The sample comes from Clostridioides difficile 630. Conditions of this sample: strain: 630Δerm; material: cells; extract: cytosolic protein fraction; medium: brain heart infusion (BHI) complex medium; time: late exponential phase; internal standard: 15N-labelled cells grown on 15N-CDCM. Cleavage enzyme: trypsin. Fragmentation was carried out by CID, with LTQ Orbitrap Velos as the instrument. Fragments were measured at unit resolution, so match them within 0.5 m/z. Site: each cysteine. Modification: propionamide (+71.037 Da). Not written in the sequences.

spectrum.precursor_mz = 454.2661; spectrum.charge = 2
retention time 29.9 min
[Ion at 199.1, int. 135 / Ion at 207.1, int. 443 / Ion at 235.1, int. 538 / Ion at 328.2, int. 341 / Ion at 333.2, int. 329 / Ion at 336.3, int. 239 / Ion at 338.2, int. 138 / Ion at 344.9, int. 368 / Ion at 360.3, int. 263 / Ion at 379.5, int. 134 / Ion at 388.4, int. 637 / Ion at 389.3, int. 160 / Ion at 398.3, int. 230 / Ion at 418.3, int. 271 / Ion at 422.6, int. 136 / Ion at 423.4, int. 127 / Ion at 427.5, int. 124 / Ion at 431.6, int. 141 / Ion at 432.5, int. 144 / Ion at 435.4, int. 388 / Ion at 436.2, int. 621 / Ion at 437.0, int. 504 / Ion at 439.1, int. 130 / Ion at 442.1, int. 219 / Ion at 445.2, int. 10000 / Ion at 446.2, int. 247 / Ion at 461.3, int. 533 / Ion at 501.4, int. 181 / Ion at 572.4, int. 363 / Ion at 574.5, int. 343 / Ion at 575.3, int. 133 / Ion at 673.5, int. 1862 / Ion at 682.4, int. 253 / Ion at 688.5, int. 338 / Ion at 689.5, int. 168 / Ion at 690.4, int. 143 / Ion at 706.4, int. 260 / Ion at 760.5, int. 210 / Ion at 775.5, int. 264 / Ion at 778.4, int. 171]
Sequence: YATAVAIAK (prob. 0.90)
Elemental formula: C42H70N10O12
Calculated mass: 906.5175 Da
Mass error: +0.2 ppm
Matched intensity: 60%
Cleavages seen: 2 of 8
Residues whose order the peaks leave open: Y1-A2, A4-K9
Marked peaks:
445.2 p-H2O^2
673.5 y7
235.1 b2
207.1 a2
572.4 y6
336.3 b3